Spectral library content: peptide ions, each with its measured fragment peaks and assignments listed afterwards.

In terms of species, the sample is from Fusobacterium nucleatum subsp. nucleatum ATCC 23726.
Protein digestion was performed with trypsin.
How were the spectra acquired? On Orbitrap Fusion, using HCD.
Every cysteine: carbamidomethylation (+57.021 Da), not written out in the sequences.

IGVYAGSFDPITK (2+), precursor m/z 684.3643
* 120.081 -> 10 = Imm-F,
* 129.102 -> 16 = y1-18,
* 136.076 -> 53 = Imm-Y,
* 147.113 -> 10 = y1,
* 171.113 -> 32 = b2,
* 173.455 -> 17,
* 183.149 -> 11 = internal-PI-28,
* 185.165 -> 9,
* 197.129 -> 8 = internal-IT-18,
* 200.140 -> 6,
* 207.113 -> 40 = internal-YA-28,
* 211.145 -> 8 = internal-PI,
* 215.139 -> 23 = internal-IT,
* 225.160 -> 10,
* 230.150 -> 8 = y2-18,
* 235.108 -> 33 = internal-YA,
* 235.145 -> 12,
* 243.134 -> 17,
* 248.161 -> 33 = y2,
* 270.182 -> 21 = b3,
* 289.156 -> 6,
* 292.130 -> 6 = internal-YAG,
* 312.193 -> 13 = internal-PIT,
* 320.161 -> 14 = internal-GVY,
* 391.199 -> 9 = internal-GVYA,
* 407.157 -> 6 = internal-GSFD,
* 440.288 -> 6 = y4-18,
* 446.237 -> 8,
* 458.299 -> 100 = y4,
* 573.326 -> 10 = y5,
* 583.296 -> 10,
* 595.310 -> 6,
* 708.395 -> 6,
* 720.394 -> 7 = y6,
* 767.419 -> 7,
* 807.426 -> 7 = y7,
* 864.448 -> 37 = y8,
* 935.485 -> 30 = y9,
* 1035.538 -> 11,
* 1098.549 -> 17 = y10
Confidence in the match: confident, 99%